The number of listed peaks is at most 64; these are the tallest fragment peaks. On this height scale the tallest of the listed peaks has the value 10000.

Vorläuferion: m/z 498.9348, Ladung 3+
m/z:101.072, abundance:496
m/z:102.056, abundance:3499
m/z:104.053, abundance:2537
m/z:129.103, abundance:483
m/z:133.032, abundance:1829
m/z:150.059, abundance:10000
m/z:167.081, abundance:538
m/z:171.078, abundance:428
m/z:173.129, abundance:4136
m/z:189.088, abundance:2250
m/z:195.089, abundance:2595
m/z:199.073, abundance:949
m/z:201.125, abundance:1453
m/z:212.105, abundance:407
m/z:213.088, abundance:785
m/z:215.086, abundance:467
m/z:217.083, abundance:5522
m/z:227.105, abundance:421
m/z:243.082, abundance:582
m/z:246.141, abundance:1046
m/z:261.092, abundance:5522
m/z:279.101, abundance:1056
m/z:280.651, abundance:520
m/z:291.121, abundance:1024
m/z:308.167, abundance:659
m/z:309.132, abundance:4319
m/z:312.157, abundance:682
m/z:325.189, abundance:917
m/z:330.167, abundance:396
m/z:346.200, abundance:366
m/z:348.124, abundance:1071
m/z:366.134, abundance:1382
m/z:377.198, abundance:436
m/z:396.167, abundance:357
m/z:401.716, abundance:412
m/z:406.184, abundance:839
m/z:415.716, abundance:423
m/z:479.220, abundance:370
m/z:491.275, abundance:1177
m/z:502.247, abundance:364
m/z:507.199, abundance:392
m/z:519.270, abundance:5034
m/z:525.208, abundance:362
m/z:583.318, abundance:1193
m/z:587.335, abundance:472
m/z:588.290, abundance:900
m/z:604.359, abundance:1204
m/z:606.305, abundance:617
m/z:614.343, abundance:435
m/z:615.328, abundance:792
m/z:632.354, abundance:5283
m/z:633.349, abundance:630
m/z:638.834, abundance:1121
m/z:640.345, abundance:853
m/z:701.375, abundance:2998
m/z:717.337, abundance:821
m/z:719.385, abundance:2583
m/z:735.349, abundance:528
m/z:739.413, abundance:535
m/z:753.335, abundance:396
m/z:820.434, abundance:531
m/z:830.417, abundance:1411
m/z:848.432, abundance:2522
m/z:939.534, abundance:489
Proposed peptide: TVEPESLVHDLQK (confidence 65%)
Observed mass: 1493.783 Da
What each peak is:
m/z:101.072, abundance:496, id:immonium Q
m/z:102.056, abundance:3499, id:immonium E
m/z:104.053, abundance:2537, id:?
m/z:129.103, abundance:483, id:y(1)-H2O
m/z:133.032, abundance:1829, id:?
m/z:150.059, abundance:10000, id:?
m/z:167.081, abundance:538, id:?
m/z:171.078, abundance:428, id:?
m/z:173.129, abundance:4136, id:a(2)
m/z:189.088, abundance:2250, id:?
m/z:195.089, abundance:2595, id:?
m/z:199.073, abundance:949, id:?
m/z:201.125, abundance:1453, id:b(2)
m/z:212.105, abundance:407, id:?
m/z:213.088, abundance:785, id:?
m/z:215.086, abundance:467, id:?
m/z:217.083, abundance:5522, id:?
m/z:227.105, abundance:421, id:?
m/z:243.082, abundance:582, id:?
m/z:246.141, abundance:1046, id:?
m/z:261.092, abundance:5522, id:?
m/z:279.101, abundance:1056, id:?
m/z:280.651, abundance:520, id:?
m/z:291.121, abundance:1024, id:?
m/z:308.167, abundance:659, id:?
m/z:309.132, abundance:4319, id:?
m/z:312.157, abundance:682, id:b(3)-H2O
m/z:325.189, abundance:917, id:?
m/z:330.167, abundance:396, id:b(3)
m/z:346.200, abundance:366, id:?
m/z:348.124, abundance:1071, id:?
m/z:366.134, abundance:1382, id:?
m/z:377.198, abundance:436, id:?
m/z:396.167, abundance:357, id:?
m/z:401.716, abundance:412, id:?
m/z:406.184, abundance:839, id:?
m/z:415.716, abundance:423, id:?
m/z:479.220, abundance:370, id:?
m/z:491.275, abundance:1177, id:?
m/z:502.247, abundance:364, id:?
m/z:507.199, abundance:392, id:?
m/z:519.270, abundance:5034, id:?
m/z:525.208, abundance:362, id:?
m/z:583.318, abundance:1193, id:y(10)++
m/z:587.335, abundance:472, id:?
m/z:588.290, abundance:900, id:?
m/z:604.359, abundance:1204, id:?
m/z:606.305, abundance:617, id:?
m/z:614.343, abundance:435, id:?
m/z:615.328, abundance:792, id:?
m/z:632.354, abundance:5283, id:?
m/z:633.349, abundance:630, id:?
m/z:638.834, abundance:1121, id:y(11)-H2O++
m/z:640.345, abundance:853, id:y(5)
m/z:701.375, abundance:2998, id:?
m/z:717.337, abundance:821, id:?
m/z:719.385, abundance:2583, id:?
m/z:735.349, abundance:528, id:?
m/z:739.413, abundance:535, id:y(6)
m/z:753.335, abundance:396, id:?
m/z:820.434, abundance:531, id:?
m/z:830.417, abundance:1411, id:?
m/z:848.432, abundance:2522, id:?
m/z:939.534, abundance:489, id:y(8)

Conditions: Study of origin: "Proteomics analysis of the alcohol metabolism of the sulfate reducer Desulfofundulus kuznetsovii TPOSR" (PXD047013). The biological material was derived from Desulfofundulus sp. TPOSR. Experimental condition: strain: TPOSR (DSM 110707); genome: GCF_011393055.1; material: cells; treatment: methanol (20 mM) as electron donor; time: mid-exponential phase. Enzyme: trypsin. MS2 spectra: HCD, acquired on Orbitrap Exploris 480.